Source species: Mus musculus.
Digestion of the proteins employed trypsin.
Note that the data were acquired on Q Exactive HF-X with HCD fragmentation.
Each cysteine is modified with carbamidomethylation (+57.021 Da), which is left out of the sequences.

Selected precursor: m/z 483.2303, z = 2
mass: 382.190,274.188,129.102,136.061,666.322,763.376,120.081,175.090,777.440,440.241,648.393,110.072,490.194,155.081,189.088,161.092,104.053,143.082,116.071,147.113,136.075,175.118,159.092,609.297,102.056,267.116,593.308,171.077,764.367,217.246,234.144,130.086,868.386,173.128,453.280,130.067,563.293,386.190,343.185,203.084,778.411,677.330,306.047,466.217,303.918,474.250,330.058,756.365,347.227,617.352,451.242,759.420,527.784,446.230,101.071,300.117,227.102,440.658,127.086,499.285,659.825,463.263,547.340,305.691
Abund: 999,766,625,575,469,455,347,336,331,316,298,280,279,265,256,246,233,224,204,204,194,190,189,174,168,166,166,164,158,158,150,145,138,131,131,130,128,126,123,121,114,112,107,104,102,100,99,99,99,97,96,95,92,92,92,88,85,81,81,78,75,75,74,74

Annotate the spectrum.
104.053 Imm-M, 136.075 Imm-Y, 175.090 a2, 175.118 y1, 203.084 b2, 274.188 y2, 382.190 y7^2, 446.230 y4, 490.194 int(PGYGD), 609.297 y5, 666.322 y6, 763.376 y7

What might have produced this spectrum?
MAPGYGDVR
Confidence: firm, 99%

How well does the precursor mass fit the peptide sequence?
The mass error is +2.5 ppm, as the calculated m/z is 483.2291.

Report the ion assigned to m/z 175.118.
m/z 175.118 is assigned as y1, that is, the last residue (R), charge 1+.